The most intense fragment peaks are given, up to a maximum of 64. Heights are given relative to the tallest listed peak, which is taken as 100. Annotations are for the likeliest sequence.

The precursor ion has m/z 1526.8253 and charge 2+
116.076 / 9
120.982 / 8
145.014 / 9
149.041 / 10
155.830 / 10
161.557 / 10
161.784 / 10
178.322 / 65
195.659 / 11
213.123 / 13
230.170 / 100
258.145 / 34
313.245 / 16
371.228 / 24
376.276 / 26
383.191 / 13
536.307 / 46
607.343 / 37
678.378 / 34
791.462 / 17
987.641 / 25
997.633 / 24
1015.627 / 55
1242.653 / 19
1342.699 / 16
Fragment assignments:
y1 +K[TMT6plex]: 376.276
y2 +C[Carbamidomethyl]: 536.307
y3 +A: 607.343
y4 +A: 678.378
y5 +L: 791.462
b3 +SAV: 258.145
b4 +L: 371.228
b8: 1015.627
b8-H2O: 997.633
a8: 987.641
tag ion: 230.170
Sequence: SAVLISSK[TMT6plex]PGC[Carbamidomethyl]FIAGADINMLAAC[Carbamidomethyl]K[TMT6plex]
Probability: 0.90
Alternative assignments: nothing close
Mods: a TMT 6/10/11-plex tag on K8, carbamidomethylation on C11, carbamidomethylation on C24 and a TMT 6/10/11-plex tag on K25; Calculated monoisotopic mass: 3051.6325 Da; Error: +1.2 ppm; Share of listed intensity explained: 66%; Protein match: Trifunctional enzyme subunit alpha, mitochondrial (HADHA, P40939); Protein's organism: Homo sapiens; Neutral mass: 3051.636 Da; Stretches of unproven order: S1-V3, I5-K8, P9-M20

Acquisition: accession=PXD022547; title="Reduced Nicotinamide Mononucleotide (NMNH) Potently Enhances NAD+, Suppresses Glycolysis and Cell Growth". Source organism: Homo sapiens. Conditions of this sample: material: cultured cells. enzyme=trypsin. The instrument in this experiment was Orbitrap Fusion Lumos; ions were fragmented by HCD.